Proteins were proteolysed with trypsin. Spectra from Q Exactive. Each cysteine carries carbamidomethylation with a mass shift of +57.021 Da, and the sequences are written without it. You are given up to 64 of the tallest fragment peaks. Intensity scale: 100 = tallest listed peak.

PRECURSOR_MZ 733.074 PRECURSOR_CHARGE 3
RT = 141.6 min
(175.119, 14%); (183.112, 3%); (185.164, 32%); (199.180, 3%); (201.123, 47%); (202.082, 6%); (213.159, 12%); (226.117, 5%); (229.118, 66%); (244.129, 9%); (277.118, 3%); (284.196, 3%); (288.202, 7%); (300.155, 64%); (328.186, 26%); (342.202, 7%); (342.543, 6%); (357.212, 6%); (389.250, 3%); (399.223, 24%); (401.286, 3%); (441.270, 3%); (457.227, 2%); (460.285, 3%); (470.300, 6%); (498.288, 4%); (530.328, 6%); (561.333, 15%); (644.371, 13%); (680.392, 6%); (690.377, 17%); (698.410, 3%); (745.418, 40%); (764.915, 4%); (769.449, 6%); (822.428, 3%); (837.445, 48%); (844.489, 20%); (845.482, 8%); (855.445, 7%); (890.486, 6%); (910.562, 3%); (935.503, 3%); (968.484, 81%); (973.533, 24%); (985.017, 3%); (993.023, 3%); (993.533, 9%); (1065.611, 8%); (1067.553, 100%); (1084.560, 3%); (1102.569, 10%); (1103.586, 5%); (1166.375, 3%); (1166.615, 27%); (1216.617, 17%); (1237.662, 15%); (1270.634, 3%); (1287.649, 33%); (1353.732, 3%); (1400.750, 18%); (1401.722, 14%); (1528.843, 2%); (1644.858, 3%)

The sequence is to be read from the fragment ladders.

The 3+ precursor at m/z 733.074 corresponds to a neutral mass of 2196.200 Da.

y series, read from the C-terminus, beginning at water plus a proton (19.018):
y1 175.119: +156.101 = R
y2 288.202: +113.083 = L/I
y3 401.286: +113.084 = L/I
y4 530.328: +129.042 = E
y5 644.371: +114.043 = N
y6 745.418: +101.047 = T
y7 844.489: +99.071 = V
y8 973.533: +129.044 = E
y9 1102.569: +129.036 = E
y10 1216.617: +114.048 = N
y11 1287.649: +71.032 = A
y12 1400.750: +113.101 = L/I
y13 1528.843: +128.093 = K
Mass difference, last y ion to MH+: 668.36 = residues not identified by this step

b ladder from the N-terminus, baseline proton = 1.007:
b2 213.159: +212.152 = a gap consistent with L/I + V
b3 328.186: +115.027 = D
b4 441.270: +113.084 = L/I
b(n) 910.562: +469.292 = residues not identified by this step
b(n) 1353.732: +443.170 = residues not identified by this step

From b 441.270, y 1528.843 and the neutral mass: 228.10 = a gap consistent with D + L/I, or E + V, or M + P, or N + N

The steps fix [gap 212.152]DL[gap 228.10]KLANEEVTNELLR, where a mass stands for residues that they leave open. Leu and Ile weigh the same, so both are written L.

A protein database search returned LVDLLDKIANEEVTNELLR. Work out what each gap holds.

212.152 = LV (calculated 212.152)
228.10 = LD (calculated 228.111)
The whole peptide comes to 2196.200 Da, against 2196.200 measured.

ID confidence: firm
Interpreted peaks: {"y1": 175.119, "a2": 185.164, "b2": 213.159, "y2": 288.202, "b3": 328.186, "DLL internal": 342.202, "LDK internal": 357.212, "y3": 401.286, "b4": 441.270, "DLLD internal": 457.227, "y4": 530.328, "y5": 644.371, "y6": 745.418, "y13^2": 764.915, "y14^2": 822.428, "y7": 844.489, "b8": 910.562, "y16^2": 935.503, "y8": 973.533, "y17^2": 993.023, "y9-18": 1084.560, "y9": 1102.569, "y10": 1216.617, "y11-17": 1270.634, "y11": 1287.649, "b12": 1353.732, "y12": 1400.750, "y13": 1528.843}